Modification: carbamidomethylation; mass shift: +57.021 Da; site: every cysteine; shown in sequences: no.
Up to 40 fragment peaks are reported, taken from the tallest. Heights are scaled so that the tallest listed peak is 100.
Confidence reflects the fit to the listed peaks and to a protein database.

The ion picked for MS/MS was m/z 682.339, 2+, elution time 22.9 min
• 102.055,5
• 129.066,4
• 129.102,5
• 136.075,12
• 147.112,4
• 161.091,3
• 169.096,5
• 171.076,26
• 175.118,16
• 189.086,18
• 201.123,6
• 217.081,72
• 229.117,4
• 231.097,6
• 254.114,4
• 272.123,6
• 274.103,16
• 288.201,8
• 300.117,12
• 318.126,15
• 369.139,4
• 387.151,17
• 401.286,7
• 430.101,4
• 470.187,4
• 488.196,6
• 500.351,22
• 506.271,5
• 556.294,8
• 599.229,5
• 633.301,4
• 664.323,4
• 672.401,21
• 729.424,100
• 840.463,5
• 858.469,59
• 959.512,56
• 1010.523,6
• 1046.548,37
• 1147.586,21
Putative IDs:
- TDTSTEGGDVILR (confidence 99%)
Mods: none | Calculated monoisotopic mass: 1362.6627 Da | Matched intensity: 79% | Bond coverage: 10 of 12 | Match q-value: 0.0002 | Neutral mass: 1362.663 Da
Ions assigned:
102.055 → E immonium
175.118 → y1
189.086 → a2
217.081 → b2
231.097 → internal-TE
272.123 → internal-GDV
288.201 → y2
300.117 → b3-H2O
318.126 → b3
387.151 → b4-H2O
401.286 → y3
488.196 → b5-H2O
500.351 → y4
672.401 → y6
729.424 → y7
840.463 → y8-H2O
858.469 → y8
959.512 → y9
1046.548 → y10
1147.586 → y11

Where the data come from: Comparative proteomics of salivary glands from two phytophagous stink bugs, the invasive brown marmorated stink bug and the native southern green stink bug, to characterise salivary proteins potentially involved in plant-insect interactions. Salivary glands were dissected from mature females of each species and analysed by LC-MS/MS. For digestion, trypsin was used. Spectra from Q Exactive Plus.